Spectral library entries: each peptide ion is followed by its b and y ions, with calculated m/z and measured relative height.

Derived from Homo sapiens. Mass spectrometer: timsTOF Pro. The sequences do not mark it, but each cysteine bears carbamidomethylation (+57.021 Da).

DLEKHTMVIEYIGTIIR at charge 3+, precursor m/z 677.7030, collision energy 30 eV
401.287	14	y3
428.205	67	b7++
477.739	58	b8++
502.335	24	y4
559.356	63	y5
598.803	100	b10++
672.440	33	y6
680.334	73	b11++
835.504	70	y7
855.403	55	b7
964.546	6	y8
1196.598	49	b10

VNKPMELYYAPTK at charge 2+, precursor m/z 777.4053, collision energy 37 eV
345.213	100	y3
416.250	77	y4
439.266	73	b4
570.307	58	b5
579.314	47	y5
699.349	65	b6
742.377	50	y6
855.461	34	y7
984.504	65	y8
1115.544	73	y9
1138.560	56	b9
1212.597	47	y10

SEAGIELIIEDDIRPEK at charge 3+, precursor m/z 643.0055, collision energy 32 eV
345.140	62	b4
373.208	51	y3
436.727	56	y7++
458.225	46	b5
501.249	49	y8++
529.309	40	y4
557.791	59	y9++
614.333	73	y10++
642.393	94	y5
670.875	44	y11++
700.351	38	b7
735.396	41	y12++
757.420	26	y6
820.449	42	y14++
855.967	100	y15++
872.447	69	y7
920.489	49	y16++
926.519	28	b9
1001.490	44	y8
1114.574	42	y9

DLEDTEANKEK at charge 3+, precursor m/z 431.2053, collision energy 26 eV
358.161	76	b3
404.250	50	y3
473.188	90	b4
532.249	100	y9++
589.330	69	y5
718.373	21	y6
819.421	82	y7

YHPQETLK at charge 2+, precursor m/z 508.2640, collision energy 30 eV
260.197	54	y2
301.130	51	b2
490.287	80	y4
526.241	58	b4
618.346	54	y5
715.398	100	y6
756.331	29	b6
869.415	44	b7

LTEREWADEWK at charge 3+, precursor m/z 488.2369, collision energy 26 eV
333.192	100	y2
408.206	65	b6++
417.693	56	y6++
462.235	46	y3
500.283	63	b4
560.265	39	y8++
577.262	66	y4
624.786	77	y9++
629.325	24	b5
648.299	29	y5
658.799	53	b10++
675.310	52	y10++
815.405	27	b6
834.378	18	y6
886.442	33	b7
1001.469	17	b8
1130.511	31	b9

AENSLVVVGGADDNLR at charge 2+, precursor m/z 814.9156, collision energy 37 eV
315.130	41	b3
402.162	64	b4
515.246	64	b5
517.273	41	y4
614.314	64	b6
703.337	65	y6
713.383	33	b7
760.358	32	y7
817.380	66	y8
869.473	28	b9
916.448	47	y9
997.531	36	b11
1015.517	100	y10
1114.585	16	y11
1227.669	45	y12